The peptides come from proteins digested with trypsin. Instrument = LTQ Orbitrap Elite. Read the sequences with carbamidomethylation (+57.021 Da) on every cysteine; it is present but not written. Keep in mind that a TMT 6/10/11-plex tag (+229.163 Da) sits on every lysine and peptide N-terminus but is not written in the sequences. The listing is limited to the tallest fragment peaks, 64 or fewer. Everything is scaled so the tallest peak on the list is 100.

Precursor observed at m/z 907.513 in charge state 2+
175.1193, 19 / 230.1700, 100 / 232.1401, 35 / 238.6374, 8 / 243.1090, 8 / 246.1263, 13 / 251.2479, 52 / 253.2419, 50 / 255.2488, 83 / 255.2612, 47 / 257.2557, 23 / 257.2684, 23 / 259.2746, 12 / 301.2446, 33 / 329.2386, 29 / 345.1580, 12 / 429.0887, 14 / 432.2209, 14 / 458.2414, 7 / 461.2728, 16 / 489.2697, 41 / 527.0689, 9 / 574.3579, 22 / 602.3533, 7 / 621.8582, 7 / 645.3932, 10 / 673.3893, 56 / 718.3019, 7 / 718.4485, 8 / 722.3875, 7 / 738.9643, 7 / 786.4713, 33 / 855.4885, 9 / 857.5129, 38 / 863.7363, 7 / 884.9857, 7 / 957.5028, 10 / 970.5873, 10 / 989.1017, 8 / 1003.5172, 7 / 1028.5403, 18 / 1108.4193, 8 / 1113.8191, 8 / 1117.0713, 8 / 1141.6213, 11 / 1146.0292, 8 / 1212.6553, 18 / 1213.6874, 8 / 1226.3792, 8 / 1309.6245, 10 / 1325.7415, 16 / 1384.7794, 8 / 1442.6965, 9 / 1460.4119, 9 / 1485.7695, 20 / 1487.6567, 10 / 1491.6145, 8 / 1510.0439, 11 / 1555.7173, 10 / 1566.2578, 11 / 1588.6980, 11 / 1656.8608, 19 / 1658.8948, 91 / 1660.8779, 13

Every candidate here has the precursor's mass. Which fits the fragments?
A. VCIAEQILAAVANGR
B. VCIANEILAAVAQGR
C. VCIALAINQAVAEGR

Answer: C

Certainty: firm
Peak identities: tag ion at 230.17 | b4 at 673.39 | b2 at 489.27 | b6 at 857.51 | y2 at 232.14 | a1 at 301.24 | b5 at 786.47 | b1 at 329.24 | a3 at 574.36 | y14 at 1485.77 | y1 at 175.12 | y10 at 1028.54 | y12 at 1212.66 | a2 at 461.27 | y13 at 1325.74 | y4 at 432.22 | int. CIA at 345.16 | y11 at 1141.62 | a4 at 645.39 | y9 at 957.50 | b7 at 970.59 | int. CIAL at 458.24 | b3 at 602.35